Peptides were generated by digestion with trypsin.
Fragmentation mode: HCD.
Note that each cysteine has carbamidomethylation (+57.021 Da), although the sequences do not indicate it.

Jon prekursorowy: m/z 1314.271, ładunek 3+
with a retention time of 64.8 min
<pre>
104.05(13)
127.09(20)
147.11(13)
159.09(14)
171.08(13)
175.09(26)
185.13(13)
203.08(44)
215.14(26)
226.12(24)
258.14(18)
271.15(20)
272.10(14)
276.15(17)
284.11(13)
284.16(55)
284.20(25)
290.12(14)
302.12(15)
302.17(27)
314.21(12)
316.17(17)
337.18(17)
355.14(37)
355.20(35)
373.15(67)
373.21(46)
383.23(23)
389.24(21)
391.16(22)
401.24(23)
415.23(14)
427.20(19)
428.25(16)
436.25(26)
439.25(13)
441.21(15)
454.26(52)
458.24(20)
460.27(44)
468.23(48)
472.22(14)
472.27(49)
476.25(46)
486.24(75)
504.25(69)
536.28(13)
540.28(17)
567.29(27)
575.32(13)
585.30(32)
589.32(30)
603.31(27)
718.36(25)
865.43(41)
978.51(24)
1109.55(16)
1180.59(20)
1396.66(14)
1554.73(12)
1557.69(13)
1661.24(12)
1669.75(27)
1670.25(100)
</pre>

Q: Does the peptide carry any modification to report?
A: No, none to report.

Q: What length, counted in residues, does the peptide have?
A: 35 residues in total.

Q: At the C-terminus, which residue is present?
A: That is lysine (K).

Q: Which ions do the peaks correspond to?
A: 1670.25 y29 2+ iso1; 486.24 b5-H2O; 504.25 b5; 373.15 b4-H2O; 284.16 internal-STL-H2O; 476.25 a5; 460.27 y4; 203.08 b2; 865.43 y7; 585.30 b6-H2O; 589.32 y5; 1669.75 y29 2+; 302.17 internal-STL; 603.31 b6; 175.09 a2; 215.14 internal-TL; 718.36 y6; 978.51 y8; 226.12 internal-PQ; 401.24 internal-STLV; 391.16 b4; 389.24 y3; 1180.59 y10; 258.14 y2-H2O; 276.15 y2; 316.17 internal-AML; 1109.55 y9; 290.12 b3; 272.10 b3-H2O; 159.09 Imm-W; 1396.66 y12; 147.11 y1; 536.28 internal-PQGGPV; 185.13 internal-AL; 575.32 a6; 104.05 Imm-M; 314.21 internal-TLV; 1554.73 y14; 1661.24 y29-NH3 2+

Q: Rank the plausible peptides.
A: AMSTLVPQGGPVLCRDEMEEWSASEAMLFEEALEK - near certain

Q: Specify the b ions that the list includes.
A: b2, b3, b4, b5 and b6.

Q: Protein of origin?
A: Metastasis-associated protein MTA2 (MTA2, O94776), residues 248 to 282.